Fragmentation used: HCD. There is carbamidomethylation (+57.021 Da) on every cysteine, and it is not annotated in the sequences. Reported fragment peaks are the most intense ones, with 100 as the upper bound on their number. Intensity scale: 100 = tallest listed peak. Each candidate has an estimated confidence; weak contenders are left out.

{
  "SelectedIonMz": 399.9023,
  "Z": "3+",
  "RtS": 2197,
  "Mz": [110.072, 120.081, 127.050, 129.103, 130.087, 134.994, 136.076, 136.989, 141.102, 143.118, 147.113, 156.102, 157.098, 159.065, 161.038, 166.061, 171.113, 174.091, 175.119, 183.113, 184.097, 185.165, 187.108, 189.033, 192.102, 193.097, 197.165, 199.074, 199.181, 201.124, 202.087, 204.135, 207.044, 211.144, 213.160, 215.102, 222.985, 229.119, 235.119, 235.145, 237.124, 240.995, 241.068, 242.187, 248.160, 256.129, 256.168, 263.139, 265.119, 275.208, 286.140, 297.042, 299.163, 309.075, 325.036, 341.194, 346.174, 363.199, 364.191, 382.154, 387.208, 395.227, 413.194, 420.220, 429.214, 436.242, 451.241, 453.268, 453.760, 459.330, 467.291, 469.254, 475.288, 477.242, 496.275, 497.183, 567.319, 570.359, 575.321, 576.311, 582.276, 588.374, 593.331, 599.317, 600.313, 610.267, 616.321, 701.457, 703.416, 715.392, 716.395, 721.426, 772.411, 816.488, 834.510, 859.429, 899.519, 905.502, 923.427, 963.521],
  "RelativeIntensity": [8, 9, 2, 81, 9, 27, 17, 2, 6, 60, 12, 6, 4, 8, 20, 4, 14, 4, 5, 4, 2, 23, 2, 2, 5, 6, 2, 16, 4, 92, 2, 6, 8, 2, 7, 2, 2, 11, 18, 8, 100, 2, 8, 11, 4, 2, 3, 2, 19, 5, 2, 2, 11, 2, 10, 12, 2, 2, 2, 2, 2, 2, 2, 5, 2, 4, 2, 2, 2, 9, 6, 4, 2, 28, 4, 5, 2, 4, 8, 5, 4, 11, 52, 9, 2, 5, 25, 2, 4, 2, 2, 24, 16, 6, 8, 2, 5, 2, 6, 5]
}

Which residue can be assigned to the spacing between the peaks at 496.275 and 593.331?
The residue mass of proline (P) is 97.053, which matches the gap of 97.056.

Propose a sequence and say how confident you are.
TYVLKPTFTK
Chance of being right: 99%

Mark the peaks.
a2+ at 237.124 | y1-H2O+ at 129.103 | y5+ at 593.331 | y6+ at 721.426 | b2+ at 265.119 | imm(Y) at 136.076 | y1+ at 147.113 | imm(F) at 120.081 | y1-NH3+ at 130.087 | y7+ at 834.510 | y5-H2O+ at 575.321 | y8++ at 467.291 | y4+ at 496.275 | y2+ at 248.160 | y6-H2O+ at 703.416 | y3+ at 395.227 | b3-H2O+ at 346.174 | b3+ at 364.191

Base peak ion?
mz=237.124; ion=a2+; description=the first 2 residues (TY), charge 1+, minus CO